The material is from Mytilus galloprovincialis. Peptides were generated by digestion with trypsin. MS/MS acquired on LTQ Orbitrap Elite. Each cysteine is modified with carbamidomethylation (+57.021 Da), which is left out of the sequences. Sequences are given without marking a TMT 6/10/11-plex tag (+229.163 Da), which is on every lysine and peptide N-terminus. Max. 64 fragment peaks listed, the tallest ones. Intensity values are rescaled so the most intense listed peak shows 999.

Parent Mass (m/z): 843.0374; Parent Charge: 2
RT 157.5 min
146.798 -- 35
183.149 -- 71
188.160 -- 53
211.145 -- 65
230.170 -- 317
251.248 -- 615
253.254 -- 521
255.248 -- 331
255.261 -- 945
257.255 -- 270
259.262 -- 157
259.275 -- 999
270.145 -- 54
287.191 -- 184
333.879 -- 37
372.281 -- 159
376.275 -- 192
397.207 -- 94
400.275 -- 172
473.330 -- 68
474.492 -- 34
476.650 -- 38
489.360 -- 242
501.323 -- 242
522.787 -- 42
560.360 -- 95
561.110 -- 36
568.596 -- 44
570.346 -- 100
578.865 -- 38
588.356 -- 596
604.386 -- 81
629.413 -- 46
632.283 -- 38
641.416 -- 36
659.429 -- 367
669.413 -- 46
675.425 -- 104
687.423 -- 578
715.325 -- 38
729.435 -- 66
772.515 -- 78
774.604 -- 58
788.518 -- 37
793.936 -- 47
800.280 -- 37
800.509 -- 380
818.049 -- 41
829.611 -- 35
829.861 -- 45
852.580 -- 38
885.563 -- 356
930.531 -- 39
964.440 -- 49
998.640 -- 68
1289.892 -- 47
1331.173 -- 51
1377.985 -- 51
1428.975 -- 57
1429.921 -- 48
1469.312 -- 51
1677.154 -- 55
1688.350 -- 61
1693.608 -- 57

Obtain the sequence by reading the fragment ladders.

Neutral precursor mass: 1684.060 Da, from m/z 843.0374 at charge 2+.

Reading the y ions from the C-terminus, with water plus a proton (19.018) as the start:
y1 376.275: +357.257 = K(+229.16)
y2 489.360: +113.085 = L/I
y3 604.386: +115.026 = D
y4 675.425: +71.039 = A
y6 885.563: +210.138 = a gap that could be L/I + P
y7 998.640: +113.077 = L/I
Subtracting the last y ion from MH+: 686.43 = residues left unassigned

From the N-terminus, the b series, with one proton (1.007) as its origin:
b1 287.191: +286.184 = G with the terminal +229.16
b2 400.275: +113.084 = L/I
b3 501.323: +101.048 = T
b4 588.356: +87.033 = S
b5 687.423: +99.067 = V
b6 800.509: +113.086 = L/I

The steps fix GLTSVL(210.138 Da)ADLK, where a mass stands for residues that they leave open. L stands for leucine or isoleucine, which have the same mass.

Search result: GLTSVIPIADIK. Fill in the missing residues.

210.138 = PI (calculated 210.137)
The peptide's calculated mass is 1684.054 Da.

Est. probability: 0.99
Peaks accounted for:
230.170: whole tag
287.191: b1
372.281: a2
376.275: y1
397.207: internal-PIAD
400.275: b2
473.330: a3
489.360: y2
501.323: b3
560.360: a4
570.346: b4-H2O
588.356: b4
604.386: y3
659.429: a5
669.413: b5-H2O
675.425: y4
687.423: b5
772.515: a6
800.509: b6
885.563: y6
998.640: y7